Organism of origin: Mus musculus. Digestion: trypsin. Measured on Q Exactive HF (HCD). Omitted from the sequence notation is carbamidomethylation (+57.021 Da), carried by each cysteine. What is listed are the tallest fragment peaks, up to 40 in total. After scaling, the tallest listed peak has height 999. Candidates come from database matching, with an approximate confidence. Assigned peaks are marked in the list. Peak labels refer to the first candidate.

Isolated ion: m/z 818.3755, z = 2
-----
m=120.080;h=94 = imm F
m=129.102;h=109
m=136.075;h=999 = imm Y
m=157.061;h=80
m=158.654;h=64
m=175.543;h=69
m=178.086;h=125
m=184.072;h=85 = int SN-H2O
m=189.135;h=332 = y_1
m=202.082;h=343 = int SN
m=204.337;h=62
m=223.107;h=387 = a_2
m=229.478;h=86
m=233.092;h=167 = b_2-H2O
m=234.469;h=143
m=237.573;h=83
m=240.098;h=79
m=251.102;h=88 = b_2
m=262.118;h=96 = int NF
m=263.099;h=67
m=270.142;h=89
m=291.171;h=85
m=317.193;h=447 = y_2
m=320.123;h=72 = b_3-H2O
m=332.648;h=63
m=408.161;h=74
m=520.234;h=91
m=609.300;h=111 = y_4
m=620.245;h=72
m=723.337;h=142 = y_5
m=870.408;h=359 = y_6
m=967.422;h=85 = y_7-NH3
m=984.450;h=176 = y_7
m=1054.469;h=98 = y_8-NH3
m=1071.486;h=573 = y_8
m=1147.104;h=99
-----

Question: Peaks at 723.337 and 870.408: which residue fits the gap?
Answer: The step is 147.071; phenylalanine (F) has residue mass 147.068 and matches it.

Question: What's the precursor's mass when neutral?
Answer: 1634.736 Da, i.e. (m/z − 1.00728) × 2.

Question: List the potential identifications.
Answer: YSSNLSNFNYEQR[Methyl]
Estimated probability: 90%
Alternative assignments: none

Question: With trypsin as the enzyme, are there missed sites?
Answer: None were missed.

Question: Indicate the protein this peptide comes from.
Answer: Apoptosis inhibitor 5 (Api5, Q3UYQ4), residues 488 to 500.

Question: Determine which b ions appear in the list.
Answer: b2.